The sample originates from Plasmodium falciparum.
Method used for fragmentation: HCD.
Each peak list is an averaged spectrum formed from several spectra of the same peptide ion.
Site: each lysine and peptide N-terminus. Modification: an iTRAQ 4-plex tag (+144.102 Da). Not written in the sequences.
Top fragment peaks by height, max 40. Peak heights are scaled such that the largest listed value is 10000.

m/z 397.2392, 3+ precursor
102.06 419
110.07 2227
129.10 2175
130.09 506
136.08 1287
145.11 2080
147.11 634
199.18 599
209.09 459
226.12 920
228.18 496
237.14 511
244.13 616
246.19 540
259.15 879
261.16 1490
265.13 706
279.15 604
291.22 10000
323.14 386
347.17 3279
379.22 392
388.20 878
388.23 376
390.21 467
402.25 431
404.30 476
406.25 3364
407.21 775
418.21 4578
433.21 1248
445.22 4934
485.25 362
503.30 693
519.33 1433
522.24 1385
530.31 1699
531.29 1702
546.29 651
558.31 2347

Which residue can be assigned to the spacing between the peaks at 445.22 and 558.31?
The residue mass of leucine or isoleucine (L/I) is 113.08, which matches the gap of 113.09.

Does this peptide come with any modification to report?
None.

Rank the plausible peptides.
  NEGIIIDK, confident

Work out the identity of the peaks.
y1 = 291.22 | y2 = 406.25 | y3 = 519.33 | b1 = 259.15 | b2 = 388.20 | b3 = 445.22 | b4 = 558.31 | y2-18 = 388.23 | a4 = 530.31 | Imm-E = 102.06 | tag ion = 145.11

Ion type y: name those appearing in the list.
y1, y2 and y3.